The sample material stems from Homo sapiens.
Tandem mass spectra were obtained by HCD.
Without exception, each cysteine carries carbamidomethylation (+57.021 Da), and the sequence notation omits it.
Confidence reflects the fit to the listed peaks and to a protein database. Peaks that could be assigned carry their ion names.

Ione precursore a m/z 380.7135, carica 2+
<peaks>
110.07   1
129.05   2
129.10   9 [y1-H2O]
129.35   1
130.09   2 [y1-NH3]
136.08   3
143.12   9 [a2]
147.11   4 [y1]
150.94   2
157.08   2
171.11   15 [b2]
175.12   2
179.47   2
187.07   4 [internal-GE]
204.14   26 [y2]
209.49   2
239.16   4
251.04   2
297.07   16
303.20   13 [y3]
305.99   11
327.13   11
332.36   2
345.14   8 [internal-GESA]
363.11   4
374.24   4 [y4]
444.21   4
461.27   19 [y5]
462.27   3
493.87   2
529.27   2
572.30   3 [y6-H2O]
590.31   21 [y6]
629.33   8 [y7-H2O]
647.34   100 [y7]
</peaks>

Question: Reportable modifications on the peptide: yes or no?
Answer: No, none to report.

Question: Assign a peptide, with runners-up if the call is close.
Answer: LGESAVGK - 0.99

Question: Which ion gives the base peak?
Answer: It is y7 at m/z 647.34: the last 7 residues (GESAVGK), charge 1+.

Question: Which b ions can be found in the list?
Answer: b2.

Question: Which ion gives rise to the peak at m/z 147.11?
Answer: Ion: y1. m/z: 147.11. Corresponds to the last residue (K), charge 1+.